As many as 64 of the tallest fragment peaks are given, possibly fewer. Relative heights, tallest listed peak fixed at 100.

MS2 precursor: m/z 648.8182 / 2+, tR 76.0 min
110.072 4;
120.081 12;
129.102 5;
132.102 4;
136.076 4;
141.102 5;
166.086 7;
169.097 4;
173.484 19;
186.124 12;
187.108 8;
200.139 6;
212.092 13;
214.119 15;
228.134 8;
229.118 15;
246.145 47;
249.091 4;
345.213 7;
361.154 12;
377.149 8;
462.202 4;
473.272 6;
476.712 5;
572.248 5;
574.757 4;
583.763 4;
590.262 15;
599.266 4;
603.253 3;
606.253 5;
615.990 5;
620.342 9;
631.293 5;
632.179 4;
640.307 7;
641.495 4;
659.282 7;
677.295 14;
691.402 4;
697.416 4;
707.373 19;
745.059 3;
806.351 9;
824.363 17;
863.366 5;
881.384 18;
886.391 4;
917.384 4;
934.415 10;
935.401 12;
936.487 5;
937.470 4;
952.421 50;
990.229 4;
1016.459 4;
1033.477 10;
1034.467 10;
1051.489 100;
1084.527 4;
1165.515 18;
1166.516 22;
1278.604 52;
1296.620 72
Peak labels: {"132.102": "y1 +L", "246.145": "y2 +N", "345.213": "y3 +V", "473.272": "y5 +GA", "620.342": "y6 +F", "707.373": "y7 +S", "936.487": "y9 +TQ", "214.119": "b2 +NV", "361.154": "b3 +M[Oxidation]", "462.202": "b4 +T", "590.262": "b5 +Q", "677.295": "b6 +S", "824.363": "b7 +F", "881.384": "b8 +G", "952.421": "b9 +A", "1051.489": "b10 +V", "228.134": "y2-H2O", "229.118": "y2-NH3", "572.248": "b5-H2O", "659.282": "b6-H2O", "806.351": "b7-H2O", "863.366": "b8-H2O", "934.415": "b9-H2O", "935.401": "b9-NH3", "1033.477": "b10-H2O", "1034.467": "b10-NH3", "186.124": "a2", "640.307": "precursor-NH3^2+", "1296.620": "precursor", "249.091": "internal M[Oxidation]T", "377.149": "internal M[Oxidation]TQ", "120.081": "imm. F"}
Candidates, best first: {"NVM[Oxidation]TQSFGAVNL": "99%"}
PTMs: oxidation on M3; Chemical formula: C55H89N15O19S; Protein's organism: Homo sapiens; Order not shown by the fragments: N1-V2

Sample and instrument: Sample source (organism): Homo sapiens. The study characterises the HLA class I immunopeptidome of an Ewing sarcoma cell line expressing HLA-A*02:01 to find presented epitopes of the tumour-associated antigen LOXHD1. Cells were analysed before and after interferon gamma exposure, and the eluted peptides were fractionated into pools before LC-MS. Experimental condition: run type: fraction series; strain: SK-N-MC expressing HLA-A*02:01; material: cells; health: Ewing sarcoma; treatment: untreated; extract: HLA class I peptides (bb7.2 immunoprecipitation); fraction: 7. No protease step here; the peptides were measured undigested. The data come from Orbitrap Fusion.